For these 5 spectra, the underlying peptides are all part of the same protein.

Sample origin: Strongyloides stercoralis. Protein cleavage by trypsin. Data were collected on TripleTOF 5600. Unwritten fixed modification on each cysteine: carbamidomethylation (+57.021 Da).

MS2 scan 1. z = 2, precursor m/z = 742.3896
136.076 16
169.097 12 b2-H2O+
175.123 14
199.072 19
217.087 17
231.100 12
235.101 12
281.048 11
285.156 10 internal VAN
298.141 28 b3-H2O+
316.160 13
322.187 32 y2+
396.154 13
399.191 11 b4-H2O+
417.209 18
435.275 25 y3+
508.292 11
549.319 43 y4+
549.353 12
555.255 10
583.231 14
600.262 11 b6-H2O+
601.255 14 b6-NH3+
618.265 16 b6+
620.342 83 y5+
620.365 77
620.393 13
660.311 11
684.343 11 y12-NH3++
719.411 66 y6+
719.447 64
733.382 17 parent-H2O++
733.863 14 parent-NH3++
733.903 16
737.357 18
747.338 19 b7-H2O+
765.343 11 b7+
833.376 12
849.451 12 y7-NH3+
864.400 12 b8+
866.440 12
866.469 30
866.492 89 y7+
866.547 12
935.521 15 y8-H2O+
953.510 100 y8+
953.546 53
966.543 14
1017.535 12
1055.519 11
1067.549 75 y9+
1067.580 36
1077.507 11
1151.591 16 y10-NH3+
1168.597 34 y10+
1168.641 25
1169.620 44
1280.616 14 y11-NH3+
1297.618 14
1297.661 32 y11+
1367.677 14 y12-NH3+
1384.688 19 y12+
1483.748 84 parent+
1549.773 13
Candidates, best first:
#1 VSETNSFVANLFR: near certain

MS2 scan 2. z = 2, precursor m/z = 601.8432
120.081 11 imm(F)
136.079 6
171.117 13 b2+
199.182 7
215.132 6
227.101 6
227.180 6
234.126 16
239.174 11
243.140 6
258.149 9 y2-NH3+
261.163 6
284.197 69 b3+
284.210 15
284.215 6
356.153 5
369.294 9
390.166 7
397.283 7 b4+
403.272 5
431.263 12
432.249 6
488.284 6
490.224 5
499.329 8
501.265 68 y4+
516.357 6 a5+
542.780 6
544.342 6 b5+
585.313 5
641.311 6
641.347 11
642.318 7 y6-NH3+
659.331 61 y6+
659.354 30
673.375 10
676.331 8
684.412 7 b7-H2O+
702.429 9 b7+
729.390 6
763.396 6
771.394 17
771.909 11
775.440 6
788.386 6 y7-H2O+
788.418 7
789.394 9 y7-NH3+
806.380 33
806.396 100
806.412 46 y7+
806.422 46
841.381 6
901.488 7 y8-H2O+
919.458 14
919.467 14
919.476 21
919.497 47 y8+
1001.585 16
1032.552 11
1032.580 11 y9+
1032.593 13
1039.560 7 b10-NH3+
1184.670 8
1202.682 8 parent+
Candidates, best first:
#1 GILLFGTPEQK: near certain

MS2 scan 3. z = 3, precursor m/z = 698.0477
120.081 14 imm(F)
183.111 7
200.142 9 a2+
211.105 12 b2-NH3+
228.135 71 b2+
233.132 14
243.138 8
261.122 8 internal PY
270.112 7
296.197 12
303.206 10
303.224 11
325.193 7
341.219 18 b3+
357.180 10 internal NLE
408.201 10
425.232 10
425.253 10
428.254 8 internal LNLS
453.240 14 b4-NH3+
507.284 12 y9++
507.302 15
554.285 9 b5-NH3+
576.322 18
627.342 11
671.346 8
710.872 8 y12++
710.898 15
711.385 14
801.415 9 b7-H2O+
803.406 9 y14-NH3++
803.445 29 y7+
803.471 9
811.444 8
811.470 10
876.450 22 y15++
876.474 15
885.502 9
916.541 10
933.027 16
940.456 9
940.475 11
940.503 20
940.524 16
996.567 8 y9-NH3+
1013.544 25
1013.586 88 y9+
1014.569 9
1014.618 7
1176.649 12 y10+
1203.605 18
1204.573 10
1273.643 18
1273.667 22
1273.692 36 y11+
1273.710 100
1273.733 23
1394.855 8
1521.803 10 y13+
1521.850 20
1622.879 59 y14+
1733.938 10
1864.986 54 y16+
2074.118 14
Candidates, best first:
#1 LNLETTFPYPLNLSADRK: near certain

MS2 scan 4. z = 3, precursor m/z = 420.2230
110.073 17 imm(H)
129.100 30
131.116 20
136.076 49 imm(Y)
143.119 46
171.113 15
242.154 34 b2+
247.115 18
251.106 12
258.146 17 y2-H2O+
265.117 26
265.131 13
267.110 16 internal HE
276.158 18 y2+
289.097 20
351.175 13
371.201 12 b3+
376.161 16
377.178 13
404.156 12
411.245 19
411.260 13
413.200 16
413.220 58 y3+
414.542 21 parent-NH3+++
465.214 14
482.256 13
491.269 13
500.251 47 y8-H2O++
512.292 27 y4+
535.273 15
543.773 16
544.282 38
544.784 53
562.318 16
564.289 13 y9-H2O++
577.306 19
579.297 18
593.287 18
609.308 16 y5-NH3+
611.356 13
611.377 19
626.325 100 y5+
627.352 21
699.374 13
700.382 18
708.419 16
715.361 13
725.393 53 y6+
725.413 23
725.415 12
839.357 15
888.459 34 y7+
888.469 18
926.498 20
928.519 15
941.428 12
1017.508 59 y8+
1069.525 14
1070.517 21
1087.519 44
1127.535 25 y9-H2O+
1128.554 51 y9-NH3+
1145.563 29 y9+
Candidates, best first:
#1 LQEYVNVHEK: near certain

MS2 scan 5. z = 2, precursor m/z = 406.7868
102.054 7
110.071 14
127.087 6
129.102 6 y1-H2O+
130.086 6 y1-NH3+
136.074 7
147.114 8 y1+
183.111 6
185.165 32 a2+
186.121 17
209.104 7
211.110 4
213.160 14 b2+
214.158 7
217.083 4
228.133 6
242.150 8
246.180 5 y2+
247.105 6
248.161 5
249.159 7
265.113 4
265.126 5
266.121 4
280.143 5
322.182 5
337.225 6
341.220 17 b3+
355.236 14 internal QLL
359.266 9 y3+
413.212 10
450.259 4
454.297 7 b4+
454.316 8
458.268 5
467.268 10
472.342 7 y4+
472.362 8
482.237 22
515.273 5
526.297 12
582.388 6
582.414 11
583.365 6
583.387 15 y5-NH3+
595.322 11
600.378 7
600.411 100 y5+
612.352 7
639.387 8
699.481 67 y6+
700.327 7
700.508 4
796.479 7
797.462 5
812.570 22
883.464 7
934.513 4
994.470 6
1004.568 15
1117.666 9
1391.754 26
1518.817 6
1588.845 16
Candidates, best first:
#1 IVQLLVK: near certain

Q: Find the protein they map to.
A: Very long-chain specific acyl-CoA dehydrogenase, mitochondrial (A0A0K0DXU5).

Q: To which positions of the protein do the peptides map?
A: VSETNSFVANLFR (34-46), LNLETTFPYPLNLSADRK (49-66), GILLFGTPEQK (155-165), LQEYVNVHEK (339-348), IVQLLVK (562-568).

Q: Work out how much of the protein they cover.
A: They account for 59 of the protein's 613 residues (10%).